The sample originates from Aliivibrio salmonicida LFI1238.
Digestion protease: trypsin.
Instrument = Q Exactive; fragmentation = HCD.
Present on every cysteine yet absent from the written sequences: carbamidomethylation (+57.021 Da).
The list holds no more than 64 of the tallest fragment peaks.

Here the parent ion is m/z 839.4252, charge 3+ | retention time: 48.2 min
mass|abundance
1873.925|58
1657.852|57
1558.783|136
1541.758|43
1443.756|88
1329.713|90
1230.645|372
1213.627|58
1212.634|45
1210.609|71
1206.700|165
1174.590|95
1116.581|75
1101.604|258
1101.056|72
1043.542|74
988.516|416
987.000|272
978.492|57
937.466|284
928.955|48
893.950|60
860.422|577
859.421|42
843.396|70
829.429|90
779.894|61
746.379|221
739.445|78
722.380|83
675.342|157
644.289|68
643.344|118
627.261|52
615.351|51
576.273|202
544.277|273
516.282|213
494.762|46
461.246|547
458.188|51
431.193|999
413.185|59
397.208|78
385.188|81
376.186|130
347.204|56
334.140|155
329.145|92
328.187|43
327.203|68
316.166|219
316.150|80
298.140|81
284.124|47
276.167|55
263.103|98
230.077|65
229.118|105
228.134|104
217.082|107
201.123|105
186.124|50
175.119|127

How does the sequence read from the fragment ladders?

Precursor record: m/z 839.4252 | charge 3+ | neutral mass 2515.254 Da.

Stepping through the y ions from the C-terminus, beginning from water plus a proton (19.018):
y1 175.119: +156.101 = R
y2 276.167: +101.048 = T
y3 347.204: +71.037 = A
y4 461.246: +114.042 = N
y5 576.273: +115.027 = D
y6 675.342: +99.069 = V
y7 746.379: +71.037 = A
y8 860.422: +114.043 = N
y9 988.516: +128.094 = K
y10 1101.604: +113.088 = L/I
y11 1230.645: +129.041 = E
y12 1329.713: +99.068 = V
y13 1443.756: +114.043 = N
y14 1558.783: +115.027 = D
y15 1657.852: +99.069 = V
y17 1873.925: +216.073 = tentatively D + T, or E + S, order unknown
MH+ exceeds the last y ion by 642.34, corresponding to a stretch of undetermined residues

b ions: N-terminus first, starting mass one proton (1.007):
b ion 316.166: +315.159 = a stretch of undetermined residues
b ion 431.193: +115.027 = D
b ion 544.277: +113.084 = L/I
b ion 643.344: +99.067 = V
b ion 859.421: +216.077 = tentatively D + T, or E + S, order unknown

What the steps support is <315.159>DLV<216.077>VDNVELKNAVDNATR; they leave the rest open. Each L may be isoleucine.

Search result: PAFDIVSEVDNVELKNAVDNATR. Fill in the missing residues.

315.159 Da is PAF, whose residues add up to 315.158.
216.077 Da is SE, whose residues add up to 216.075.
Peptide mass: 2515.255 Da (calculated).

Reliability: firm
Marked peaks:
- 175.12: y1
- 276.17: y2
- 347.20: y3
- 461.25: y4
- 576.27: y5
- 675.34: y6
- 746.38: y7
- 860.42: y8
- 988.52: y9
- 494.76: y9 2+
- 1101.60: y10
- 1230.65: y11
- 1329.71: y12
- 1443.76: y13
- 722.38: y13 2+
- 1558.78: y14
- 779.89: y14 2+
- 1657.85: y15
- 829.43: y15 2+
- 893.95: y16 2+
- 1873.93: y17
- 937.47: y17 2+
- 987.00: y18 2+
- 1043.54: y19 2+
- 1101.06: y20 2+
- 1174.59: y21 2+
- 316.17: b3
- 431.19: b4
- 544.28: b5
- 643.34: b6
- 859.42: b8
- 843.40: y8-NH3
- 1212.63: y11-H2O
- 1213.63: y11-NH3
- 1541.76: y14-NH3
- 928.96: y17-NH3 2+
- 978.49: y18-NH3 2+
- 413.19: b4-H2O
- 516.28: a5
- 615.35: a6
- 201.12: int(DI-CO)
- 217.08: int(SE)
- 229.12: int(DI)
- 230.08: int(DN)
- 263.10: int(FD)
- 298.14: int(VSE-H2O)
- 316.15: int(VSE)
- 328.19: int(DIV)
- 329.15: int(VDN)
- 334.14: int(AFD)
- 376.19: int(FDI)
- 458.19: int(EVDN)